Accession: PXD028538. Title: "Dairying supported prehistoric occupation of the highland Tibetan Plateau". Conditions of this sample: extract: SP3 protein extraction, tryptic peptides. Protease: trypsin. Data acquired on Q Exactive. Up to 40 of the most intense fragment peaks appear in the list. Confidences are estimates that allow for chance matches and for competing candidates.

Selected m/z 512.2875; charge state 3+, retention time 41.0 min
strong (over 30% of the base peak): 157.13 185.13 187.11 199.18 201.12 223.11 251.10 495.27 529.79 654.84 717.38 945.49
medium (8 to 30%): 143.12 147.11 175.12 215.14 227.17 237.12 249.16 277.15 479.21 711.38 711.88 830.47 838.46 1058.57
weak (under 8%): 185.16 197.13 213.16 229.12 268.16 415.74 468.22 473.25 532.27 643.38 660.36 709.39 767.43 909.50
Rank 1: ILSYIDIGKQEGAK
Confidence: 99%
Molecular formula: C69H115N17O22
Calculated monoisotopic mass: 1533.8403 Da
Mass error: +0.3 ppm
Share of listed intensity explained: 68%
Backbone bonds with an ion: 9 of 13
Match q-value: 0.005
Assignments:
199.18,a2
654.84,y12 2+
717.38,y7
223.11,SY-CO internal
251.10,SY internal
945.49,y9
201.12,y2-NH3
529.79,y10 2+
711.88,y13 2+ M+1
249.16,YI-CO internal
227.17,b2
711.38,y13 2+
147.11,y1
479.21,SYID internal
1058.57,y10
830.47,y8
277.15,YI internal
660.36,y6
415.74,y8 2+
473.25,y9 2+
229.12,ID internal
532.27,y5